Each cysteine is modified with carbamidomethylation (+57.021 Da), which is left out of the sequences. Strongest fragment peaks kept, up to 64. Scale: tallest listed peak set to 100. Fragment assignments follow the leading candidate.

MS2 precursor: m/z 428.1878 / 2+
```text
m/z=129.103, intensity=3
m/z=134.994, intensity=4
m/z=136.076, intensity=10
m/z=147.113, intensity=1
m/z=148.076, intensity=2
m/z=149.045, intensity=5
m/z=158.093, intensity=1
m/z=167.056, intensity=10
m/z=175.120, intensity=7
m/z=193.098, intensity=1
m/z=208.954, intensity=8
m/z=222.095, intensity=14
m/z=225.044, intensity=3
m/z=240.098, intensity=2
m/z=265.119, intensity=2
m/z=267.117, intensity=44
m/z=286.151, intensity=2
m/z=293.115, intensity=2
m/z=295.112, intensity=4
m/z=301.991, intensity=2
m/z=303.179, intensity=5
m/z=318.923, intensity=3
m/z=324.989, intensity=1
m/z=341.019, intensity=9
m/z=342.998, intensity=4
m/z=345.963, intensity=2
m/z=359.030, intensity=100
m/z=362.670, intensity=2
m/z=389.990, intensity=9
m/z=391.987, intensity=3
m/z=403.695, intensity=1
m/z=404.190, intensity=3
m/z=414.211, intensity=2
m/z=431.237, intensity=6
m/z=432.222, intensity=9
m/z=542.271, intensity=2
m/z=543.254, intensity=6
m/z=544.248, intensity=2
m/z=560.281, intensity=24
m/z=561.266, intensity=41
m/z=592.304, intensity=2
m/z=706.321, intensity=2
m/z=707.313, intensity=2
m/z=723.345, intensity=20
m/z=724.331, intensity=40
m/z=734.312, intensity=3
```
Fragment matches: imm(Y) (136.08) | y1-NH3 (158.09) | y1 (175.12) | int YE-CO (265.12) | a2 (267.12) | y2-NH3 (286.15) | int YE (293.12) | b2 (295.11) | y2 (303.18) | y5++ (362.67) | y3-H2O (414.21) | y3 (432.22) | y4-H2O (543.25) | y4 (561.27) | y5-H2O (706.32) | y5 (724.33)
Sequence: MYEQ(+0.98)QR, 0.98
PTMs: deamidation on Q4
Elemental formula: C35H54N10O13S
Calculated monoisotopic mass: 854.3593 Da
Error: +2.1 ppm
Matched intensity: 42%
Cleavages seen: 5 of 5
Protein: Charged multivesicular body protein 5 (CHMP5, Q9NZZ3)
Protein positions: 74-79

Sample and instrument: The sample was obtained from Homo sapiens. Proteins were subjected to digestion with trypsin. Fragmentation was done with HCD.